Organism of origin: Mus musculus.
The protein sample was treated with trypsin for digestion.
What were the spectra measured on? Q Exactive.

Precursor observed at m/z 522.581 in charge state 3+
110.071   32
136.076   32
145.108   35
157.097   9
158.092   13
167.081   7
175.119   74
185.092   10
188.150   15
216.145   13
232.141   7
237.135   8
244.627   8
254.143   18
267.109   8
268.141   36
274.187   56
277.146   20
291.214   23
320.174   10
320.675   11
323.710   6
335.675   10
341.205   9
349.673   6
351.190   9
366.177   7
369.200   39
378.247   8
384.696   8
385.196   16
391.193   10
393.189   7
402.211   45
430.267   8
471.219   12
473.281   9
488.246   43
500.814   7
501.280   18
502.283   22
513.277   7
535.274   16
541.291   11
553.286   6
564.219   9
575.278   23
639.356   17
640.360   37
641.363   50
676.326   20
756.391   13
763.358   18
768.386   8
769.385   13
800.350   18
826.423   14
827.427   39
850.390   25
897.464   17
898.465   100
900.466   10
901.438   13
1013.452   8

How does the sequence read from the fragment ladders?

Taking the precursor at m/z 522.581 with its charge of 3+, we get a neutral mass of 1564.721 Da.

Here is the y series, read from the C-terminus and starting from water plus a proton (19.018):
y1 175.119: +156.101 = R
y3 391.193: +216.074 = a gap that could be D + T, or E + S
y4 488.246: +97.053 = P
y5 575.278: +87.032 = S
y6 676.326: +101.048 = T
y7 763.358: +87.032 = S
y8 850.390: +87.032 = S
y9 1013.452: +163.062 = Y
What remains between the final y ion and the whole peptide (MH+)? 552.28 = a gap, left open

b ions, from the N-terminus, starting at a proton (1.007):
b1 232.141: +231.134 = S with the terminal +144.10
b2 369.200: +137.059 = H
b4 553.286: +184.086 = a gap that could be P + S

Reading, N- to C-terminus: (itraq4)-SH[gap 184.086]YSSTSP[gap 216.074]R (unresolved stretches are given as masses).

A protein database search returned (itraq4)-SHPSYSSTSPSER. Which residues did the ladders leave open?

The gap of 184.086 is PS, calculated 184.085.
The gap of 216.074 is SE, calculated 216.075.
Whole peptide: calculated 1564.724 Da, measured 1564.721.

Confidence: confident
Peak identities: 175.12 [y1] | 391.19 [y3] | 488.25 [y4] | 244.63 [y4^2] | 575.28 [y5] | 676.33 [y6] | 763.36 [y7] | 850.39 [y8] | 1013.45 [y9] | 232.14 [b1] | 369.20 [b2] | 553.29 [b4] | 277.15 [b4^2] | 158.09 [y1-NH3] | 471.22 [y4-NH3] | 351.19 [b2-H2O] | 535.27 [b4-H2O] | 268.14 [b4-H2O^2] | 349.67 [b5-H2O^2] | 393.19 [b6-H2O^2] | 341.21 [a2] | 110.07 [H immonium] | 136.08 [Y immonium] | 145.11 [whole tag]